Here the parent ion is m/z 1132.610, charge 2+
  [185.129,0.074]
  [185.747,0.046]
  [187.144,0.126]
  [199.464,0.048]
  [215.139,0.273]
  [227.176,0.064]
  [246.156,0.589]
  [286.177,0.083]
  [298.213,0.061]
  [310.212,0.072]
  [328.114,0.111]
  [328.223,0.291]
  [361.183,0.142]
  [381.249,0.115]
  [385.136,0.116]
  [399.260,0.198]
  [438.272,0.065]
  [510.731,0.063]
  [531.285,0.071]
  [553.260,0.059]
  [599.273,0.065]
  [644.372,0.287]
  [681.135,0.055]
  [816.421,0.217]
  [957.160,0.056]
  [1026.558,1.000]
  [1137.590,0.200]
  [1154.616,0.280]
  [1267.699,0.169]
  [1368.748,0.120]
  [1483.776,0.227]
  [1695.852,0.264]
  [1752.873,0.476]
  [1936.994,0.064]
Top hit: TILALGPDDTIQPIGDLAVDAR (very high, 99%)
Chemical formula: C99H166N26O34
Calculated mass: 2263.2060 Da
Share of listed intensity explained: 91%
Bond coverage: 15 of 21
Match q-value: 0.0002
Protein: LipD protein, putative (CT2049, Q8KAV2)
Residues: 243-264
Organism: Chlorobaculum tepidum
Precursor neutral mass: 2263.205 Da
Stretches of unproven order: T1-I2, P7-D8, P13-I14, G15-D16, A18-V19, A21-R22
Fragment annotation: y2+ = 246.16; y3+ = 361.18; y5+ = 531.29; y6+ = 644.37; y8+ = 816.42; y10+ = 1026.56; y11+ = 1154.62; y12+ = 1267.70; y13+ = 1368.75; y14+ = 1483.78; y16+ = 1695.85; y17+ = 1752.87; y19+ = 1936.99; b2+ = 215.14; b3+ = 328.22; b4+ = 399.26; y11-NH3+ = 1137.59; b3-H2O+ = 310.21; b4-H2O+ = 381.25; a2+ = 187.14; int. LA = 185.13; int. IL = 227.18; int. ILA = 298.21; int. PDD = 328.11; int. GPDD = 385.14

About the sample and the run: The sample is from Chlorobaculum tepidum TLS. Sample conditions: material: extracellular sulfur globules; time: 40 hours post incubation. Protein digestion was performed with trypsin. Spectra were acquired by HCD fragmentation.